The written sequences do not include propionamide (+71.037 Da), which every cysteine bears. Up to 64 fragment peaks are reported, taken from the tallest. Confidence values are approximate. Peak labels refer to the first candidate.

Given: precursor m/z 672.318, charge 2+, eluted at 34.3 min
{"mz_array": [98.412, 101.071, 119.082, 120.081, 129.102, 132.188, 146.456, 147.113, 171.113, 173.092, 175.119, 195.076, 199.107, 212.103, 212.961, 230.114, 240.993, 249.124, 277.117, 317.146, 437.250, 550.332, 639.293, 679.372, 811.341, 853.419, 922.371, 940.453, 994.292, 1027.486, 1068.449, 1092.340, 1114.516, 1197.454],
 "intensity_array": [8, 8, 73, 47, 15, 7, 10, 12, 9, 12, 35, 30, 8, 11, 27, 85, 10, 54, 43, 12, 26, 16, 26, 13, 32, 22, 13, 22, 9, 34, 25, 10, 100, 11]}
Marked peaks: 1114.52 [y9]; 230.11 [b2]; 175.12 [y1]; 1027.49 [y8]; 437.25 [y3]; 940.45 [y7]; 853.42 [y6]; 550.33 [y4]; 679.37 [y5]; 317.15 [b3]; 212.10 [b2-H2O]; 101.07 [imm. Q]
Candidate sequences:
1) TQSSSCEIYVR | near certain, 99%
Formula: C55H90N16O21S
Cleavages seen: 8 of 10
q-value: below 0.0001
Species: Bos taurus
Neutral mass: 1342.621 Da
Order not shown by the fragments: T1-Q2, Y9-V10

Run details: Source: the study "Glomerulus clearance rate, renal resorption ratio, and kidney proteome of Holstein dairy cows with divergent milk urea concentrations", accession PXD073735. Source species: Bos taurus. Conditions of this sample: strain: German Holstein; material: kidney cortex and medulla; medium: total mixed ration, 15% crude protein. The digesting enzyme was trypsin. The spectra were recorded on Q Exactive HF.